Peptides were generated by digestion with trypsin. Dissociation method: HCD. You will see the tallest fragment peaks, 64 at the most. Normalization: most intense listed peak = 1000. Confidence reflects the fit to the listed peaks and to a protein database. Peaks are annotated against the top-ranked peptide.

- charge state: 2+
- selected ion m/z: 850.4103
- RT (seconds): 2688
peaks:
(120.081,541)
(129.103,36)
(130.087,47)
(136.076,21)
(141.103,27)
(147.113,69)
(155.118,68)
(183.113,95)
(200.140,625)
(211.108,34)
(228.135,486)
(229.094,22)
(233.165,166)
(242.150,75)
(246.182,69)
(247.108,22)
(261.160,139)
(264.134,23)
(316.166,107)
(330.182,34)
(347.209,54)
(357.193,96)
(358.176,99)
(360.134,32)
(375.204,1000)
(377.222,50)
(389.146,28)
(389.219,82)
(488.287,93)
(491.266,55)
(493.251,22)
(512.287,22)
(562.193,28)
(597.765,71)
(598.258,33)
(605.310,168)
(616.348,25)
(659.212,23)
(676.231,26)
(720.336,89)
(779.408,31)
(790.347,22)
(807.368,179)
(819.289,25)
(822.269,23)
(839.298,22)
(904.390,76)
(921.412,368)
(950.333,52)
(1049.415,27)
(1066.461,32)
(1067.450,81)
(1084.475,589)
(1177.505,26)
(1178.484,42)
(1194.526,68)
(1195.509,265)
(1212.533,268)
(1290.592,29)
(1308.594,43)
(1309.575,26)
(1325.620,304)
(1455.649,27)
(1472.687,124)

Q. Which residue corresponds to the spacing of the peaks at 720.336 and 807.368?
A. The gap equals 87.032 and corresponds to serine (S), which has a residue mass of 87.032.

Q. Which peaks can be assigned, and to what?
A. 147.113 is y1+, 246.182 is y2+, 377.222 is y3+, 491.266 is y4+, 605.310 is y5+, 720.336 is y6+, 807.368 is y7+, 921.412 is y8+, 1084.475 is y9+, 1212.533 is y10+, 1325.620 is y11+, 1472.687 is y12+, 228.135 is b2+, 375.204 is b3+, 488.287 is b4+, 616.348 is b5+, 779.408 is b6+, 129.103 is y1-H2O+, 130.087 is y1-NH3+, 790.347 is y7-NH3+, 904.390 is y8-NH3+, 1066.461 is y9-H2O+, 1067.450 is y9-NH3+, 1194.526 is y10-H2O+, 1195.509 is y10-NH3+, 597.765 is y10-H2O++, 598.258 is y10-NH3++, 1308.594 is y11-NH3+, 1455.649 is y12-NH3+, 211.108 is b2-NH3+, 357.193 is b3-H2O+, 358.176 is b3-NH3+, 200.140 is a2+, 347.209 is a3+, 229.094 is NN internal, 233.165 is LF-CO internal, 242.150 is LQ internal, 261.160 is LF internal, 360.134 is NNM internal, 389.219 is FLQ internal, 120.081 is imm. F, 136.076 is imm. Y

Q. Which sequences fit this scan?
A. NLFLQYNSDNNMVK
Reliability: very high, 99%

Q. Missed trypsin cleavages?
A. No.

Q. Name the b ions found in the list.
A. b2, b3, b4, b5 and b6.

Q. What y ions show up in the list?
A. y1, y2, y3, y4, y5, y6, y7, y8, y9, y10, y11 and y12.